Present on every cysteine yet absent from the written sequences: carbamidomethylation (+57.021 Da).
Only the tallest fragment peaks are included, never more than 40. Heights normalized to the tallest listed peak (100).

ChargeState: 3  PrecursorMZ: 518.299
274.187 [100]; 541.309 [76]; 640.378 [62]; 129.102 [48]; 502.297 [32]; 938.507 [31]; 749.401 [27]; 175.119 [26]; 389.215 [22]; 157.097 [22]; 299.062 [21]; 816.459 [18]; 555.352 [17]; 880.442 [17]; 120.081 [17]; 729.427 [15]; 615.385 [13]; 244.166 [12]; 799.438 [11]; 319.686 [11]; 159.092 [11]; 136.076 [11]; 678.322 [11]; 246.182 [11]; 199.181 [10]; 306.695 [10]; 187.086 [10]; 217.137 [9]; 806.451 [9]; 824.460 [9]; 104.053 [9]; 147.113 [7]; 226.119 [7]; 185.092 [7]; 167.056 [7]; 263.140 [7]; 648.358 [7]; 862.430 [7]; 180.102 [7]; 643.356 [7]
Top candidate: IVRGDVPSNLLDVR
How sure: high, 99%
Mods: none
Formula: C67H117N21O21
Theoretical neutral mass: 1551.8733 Da
Share of listed intensity explained: 59%
Cleavages seen: 9 of 13
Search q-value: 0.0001
Neutral mass: 1551.875 Da
Stretches of unproven order: I1-D5
Annotated peaks: 175.12 -> y1, 274.19 -> y2, 389.22 -> y3, 502.30 -> y4, 615.39 -> y5, 729.43 -> y6, 816.46 -> y7, 541.31 -> b5, 640.38 -> b6, 824.46 -> b8, 938.51 -> b9, 799.44 -> y7-NH3, 806.45 -> b8-H2O, 157.10 -> int PS-CO, 185.09 -> int PS

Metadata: Proteins were subjected to digestion with trypsin. Instrument for these spectra: Q Exactive.